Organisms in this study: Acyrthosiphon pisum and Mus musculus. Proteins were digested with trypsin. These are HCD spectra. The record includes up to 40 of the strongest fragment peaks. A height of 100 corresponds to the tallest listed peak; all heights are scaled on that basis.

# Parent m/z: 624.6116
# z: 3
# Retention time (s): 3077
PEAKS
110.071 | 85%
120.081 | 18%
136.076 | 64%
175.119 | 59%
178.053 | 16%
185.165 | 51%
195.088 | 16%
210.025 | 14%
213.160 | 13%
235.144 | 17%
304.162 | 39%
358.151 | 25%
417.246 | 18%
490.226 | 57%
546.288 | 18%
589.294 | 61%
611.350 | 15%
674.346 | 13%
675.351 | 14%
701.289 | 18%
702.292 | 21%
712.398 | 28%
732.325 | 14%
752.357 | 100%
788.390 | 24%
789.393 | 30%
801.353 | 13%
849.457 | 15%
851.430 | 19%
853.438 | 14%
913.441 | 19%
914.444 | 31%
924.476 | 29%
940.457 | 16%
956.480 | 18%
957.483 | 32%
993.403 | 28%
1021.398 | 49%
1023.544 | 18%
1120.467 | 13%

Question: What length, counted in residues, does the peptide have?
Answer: 15 residues long.

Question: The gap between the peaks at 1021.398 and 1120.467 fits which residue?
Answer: They sit 99.069 apart, and that matches valine (V) (residue mass 99.068).

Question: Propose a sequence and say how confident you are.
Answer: NGC[+57.0215]RPFC[+57.0215]EVYVGEER
Probability correct: 0.99
Not ruled out: n/a

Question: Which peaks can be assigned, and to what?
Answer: {"752.357": "y(6)+", "136.076": "imm. Y", "589.294": "y(5)+", "175.119": "y(1)+", "490.226": "y(4)+", "1021.398": "b(8)+", "304.162": "y(2)+", "993.403": "a(8)+", "358.151": "b(6)-NH3++", "851.430": "y(7)+", "120.081": "imm. F", "732.325": "b(6)+", "1120.467": "b(9)+"}

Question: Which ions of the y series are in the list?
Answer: y1, y2, y4, y5, y6 and y7.

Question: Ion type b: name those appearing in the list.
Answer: b6, b8 and b9.

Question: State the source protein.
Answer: Cyclin-G-associated kinase (Gak, Q99KY4, Mus musculus), residues 591 to 605.

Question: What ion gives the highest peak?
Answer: The ion y(6)+ accounts for m/z 752.357: the last 6 residues (YVGEER), charge 1+.